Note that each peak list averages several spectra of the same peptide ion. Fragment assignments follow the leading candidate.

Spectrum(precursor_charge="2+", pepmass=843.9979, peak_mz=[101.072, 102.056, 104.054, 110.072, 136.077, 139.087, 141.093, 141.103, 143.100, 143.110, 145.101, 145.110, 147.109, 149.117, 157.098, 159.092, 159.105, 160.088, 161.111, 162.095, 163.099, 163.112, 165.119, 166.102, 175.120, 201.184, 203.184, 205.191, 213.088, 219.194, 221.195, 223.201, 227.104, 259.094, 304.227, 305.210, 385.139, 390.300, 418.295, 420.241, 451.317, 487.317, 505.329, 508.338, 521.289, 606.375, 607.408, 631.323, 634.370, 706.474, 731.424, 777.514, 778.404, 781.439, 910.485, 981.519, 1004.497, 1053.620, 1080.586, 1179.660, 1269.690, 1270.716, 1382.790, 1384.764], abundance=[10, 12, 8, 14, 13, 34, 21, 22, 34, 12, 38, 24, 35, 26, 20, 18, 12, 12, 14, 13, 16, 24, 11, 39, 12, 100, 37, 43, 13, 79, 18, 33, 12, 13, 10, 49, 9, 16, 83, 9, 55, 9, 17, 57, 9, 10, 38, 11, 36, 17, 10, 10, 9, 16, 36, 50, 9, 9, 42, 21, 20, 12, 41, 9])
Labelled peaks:
418.295: b1
508.338: y2
451.317: y1
981.519: b6
305.210: whole tag
1080.586: b7
607.408: y3
634.370: b3
910.485: b5
1179.660: b8
1269.690: y9
505.329: b2
706.474: y4
781.439: b4
390.300: a1
102.056: imm(E)
606.375: a3
777.514: y5
1053.620: y7
487.317: b2-H2O
Matches:
- (itraq8)-LSEFEAVVGK(itraq8) (confident, 99%)
Elemental formula: C63[13C]14H127N17[15N]2O22; Share of listed intensity explained: 38%; Protein match: Bifunctional protein HldE (hldE, P76658); Protein positions: 196-205

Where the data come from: Taxon: Escherichia coli. The method of fragmentation was HCD.